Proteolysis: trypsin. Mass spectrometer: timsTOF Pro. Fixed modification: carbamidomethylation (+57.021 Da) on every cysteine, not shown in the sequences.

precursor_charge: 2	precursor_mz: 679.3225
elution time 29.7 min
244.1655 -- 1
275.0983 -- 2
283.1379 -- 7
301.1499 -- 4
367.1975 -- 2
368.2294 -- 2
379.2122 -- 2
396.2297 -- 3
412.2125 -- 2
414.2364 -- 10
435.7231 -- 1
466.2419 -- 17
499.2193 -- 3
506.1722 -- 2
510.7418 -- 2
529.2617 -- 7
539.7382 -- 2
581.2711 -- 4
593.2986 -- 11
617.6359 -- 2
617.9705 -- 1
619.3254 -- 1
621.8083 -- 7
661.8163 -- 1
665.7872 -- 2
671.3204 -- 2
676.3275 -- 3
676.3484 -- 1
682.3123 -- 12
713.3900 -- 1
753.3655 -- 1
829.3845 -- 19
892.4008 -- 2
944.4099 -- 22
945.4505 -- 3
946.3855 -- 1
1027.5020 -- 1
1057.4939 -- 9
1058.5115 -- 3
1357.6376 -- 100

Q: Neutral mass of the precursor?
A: 1356.630 Da, i.e. (m/z − 1.00728) × 2.

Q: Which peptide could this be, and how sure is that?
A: DGKLDFTDAYGR (prob. 99%)

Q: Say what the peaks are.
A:
y4: 466.2419
y5: 581.2711
y6: 682.3123
y7: 829.3845
y8: 944.4099
y9: 1057.4939
y10^2+: 593.2986
y11^2+: 621.8083
b3: 301.1499
b4: 414.2364
b5: 529.2617
b6: 676.3275
b8: 892.4008
b3-H2O: 283.1379
p: 1357.6376

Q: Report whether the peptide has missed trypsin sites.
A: 1; cleavage was missed after K3.

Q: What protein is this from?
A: Zinc-dependent metalloprotease, MMP subfamily 2 (CCNA_03467, A0A0H3CF07), residues 467 to 478.

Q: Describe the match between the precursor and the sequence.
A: Compared with the calculated m/z (679.3228), the error amounts to -0.4 ppm.

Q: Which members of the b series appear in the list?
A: b3, b4, b5, b6 and b8.